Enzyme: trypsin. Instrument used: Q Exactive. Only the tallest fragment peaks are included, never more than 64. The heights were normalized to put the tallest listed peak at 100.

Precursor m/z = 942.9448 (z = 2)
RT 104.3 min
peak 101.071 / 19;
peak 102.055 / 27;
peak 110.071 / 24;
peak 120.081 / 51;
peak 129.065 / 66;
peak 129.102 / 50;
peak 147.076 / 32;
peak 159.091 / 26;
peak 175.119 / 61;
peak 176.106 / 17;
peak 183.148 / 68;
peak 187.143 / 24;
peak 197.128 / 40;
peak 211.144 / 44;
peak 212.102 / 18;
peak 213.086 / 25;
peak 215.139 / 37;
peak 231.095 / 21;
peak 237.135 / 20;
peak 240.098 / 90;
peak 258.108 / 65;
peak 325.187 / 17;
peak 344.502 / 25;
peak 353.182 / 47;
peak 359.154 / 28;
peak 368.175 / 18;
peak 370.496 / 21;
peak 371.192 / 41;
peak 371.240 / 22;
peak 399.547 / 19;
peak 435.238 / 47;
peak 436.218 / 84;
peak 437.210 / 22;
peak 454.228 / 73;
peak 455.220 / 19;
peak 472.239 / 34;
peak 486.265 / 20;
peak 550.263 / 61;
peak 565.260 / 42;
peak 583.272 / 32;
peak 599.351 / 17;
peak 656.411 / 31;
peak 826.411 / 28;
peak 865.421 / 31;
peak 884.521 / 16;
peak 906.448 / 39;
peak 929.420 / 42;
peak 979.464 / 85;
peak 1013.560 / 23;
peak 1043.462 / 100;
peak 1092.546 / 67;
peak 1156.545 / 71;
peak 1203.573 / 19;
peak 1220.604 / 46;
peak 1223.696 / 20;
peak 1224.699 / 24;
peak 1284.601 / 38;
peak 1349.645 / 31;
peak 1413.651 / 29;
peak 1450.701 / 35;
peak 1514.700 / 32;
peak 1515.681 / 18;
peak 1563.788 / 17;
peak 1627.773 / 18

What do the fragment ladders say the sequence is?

The neutral mass is 1883.875 Da for the 2+ precursor at m/z 942.9448.

y series, C-terminal residue first, counted from water plus a proton (19.018):
y1 175.119: +156.101 = R
y3 435.238: +260.119 = a mass that would fit L/I + M(+15.99), or P + Y
y4 550.263: +115.025 = D
y6 826.411: +276.148 = a mass that would fit L/I + Y
y7 929.420: +103.009 = C
y8 1043.462: +114.042 = N
y9 1156.545: +113.083 = L/I
y10 1284.601: +128.056 = Q
y11 1413.651: +129.050 = E
y12 1514.700: +101.049 = T
y13 1627.773: +113.073 = L/I
Subtracting the last y ion from MH+: 257.11 = a mass that would fit A + W, or E + Q

b fragments, read from the N-terminus, starting with one proton (1.007):
b2 258.108: +257.101 = a mass that would fit A + W, or E + Q
b3 371.192: +113.084 = L/I
b4 472.239: +101.047 = T

These singly charged ions give only part of the sequence: [257.101 Da]LTEQLNC[276.148 Da]D[260.119 Da]R. Leu and Ile weigh the same, so both are written L.

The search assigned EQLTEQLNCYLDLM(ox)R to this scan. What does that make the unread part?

257.101 = EQ (calculated 257.101)
276.148 = YL (calculated 276.147)
260.119 = LM(ox) (calculated 260.119)
Total: 1883.876 Da calculated, 1883.875 Da from the precursor.

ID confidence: secure, 99%
Fragment assignments:
m/z 101.071: immonium Q
m/z 102.055: a1
m/z 175.119: y1
m/z 187.143: int LT-CO
m/z 197.128: int LT-H2O
m/z 213.086: int TE-H2O
m/z 215.139: int LT
m/z 231.095: int TE
m/z 240.098: b2-H2O
m/z 258.108: b2
m/z 353.182: b3-H2O
m/z 359.154: int TEQ
m/z 371.192: b3
m/z 371.240: y3-CH4SO
m/z 435.238: y3
m/z 454.228: b4-H2O
m/z 472.239: b4
m/z 486.265: y4-CH4SO
m/z 550.263: y4
m/z 583.272: b5-H2O
m/z 599.351: y5-CH4SO
m/z 826.411: y6
m/z 865.421: y7-CH4SO
m/z 929.420: y7
m/z 979.464: y8-CH4SO
m/z 1043.462: y8
m/z 1092.546: y9-CH4SO
m/z 1156.545: y9
m/z 1220.604: y10-CH4SO
m/z 1284.601: y10
m/z 1349.645: y11-CH4SO
m/z 1413.651: y11
m/z 1450.701: y12-CH4SO
m/z 1514.700: y12
m/z 1563.788: y13-CH4SO
m/z 1627.773: y13